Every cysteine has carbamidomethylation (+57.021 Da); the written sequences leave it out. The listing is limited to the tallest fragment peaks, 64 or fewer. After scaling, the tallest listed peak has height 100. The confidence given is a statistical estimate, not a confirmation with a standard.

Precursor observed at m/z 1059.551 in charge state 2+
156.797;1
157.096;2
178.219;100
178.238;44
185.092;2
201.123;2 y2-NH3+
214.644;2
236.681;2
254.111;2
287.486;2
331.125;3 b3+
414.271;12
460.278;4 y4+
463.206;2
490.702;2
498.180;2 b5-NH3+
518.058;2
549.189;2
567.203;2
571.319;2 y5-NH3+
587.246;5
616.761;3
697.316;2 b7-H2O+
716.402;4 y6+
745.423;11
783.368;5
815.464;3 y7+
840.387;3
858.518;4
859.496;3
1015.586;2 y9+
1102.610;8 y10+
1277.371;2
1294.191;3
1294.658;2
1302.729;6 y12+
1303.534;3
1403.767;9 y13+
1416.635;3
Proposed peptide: QSDPSSLTSLSSIVQQLEAK - 0.90
Modifications: none | Molecular formula: C89H152N24O35 | Backbone bonds with an ion: 8 of 19 | Precursor neutral mass: 2117.087 Da

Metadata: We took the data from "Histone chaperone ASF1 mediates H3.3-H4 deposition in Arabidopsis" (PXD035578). The analysed material came from Arabidopsis thaliana. Digestion was done with trypsin. MS2 fragmentation method: HCD.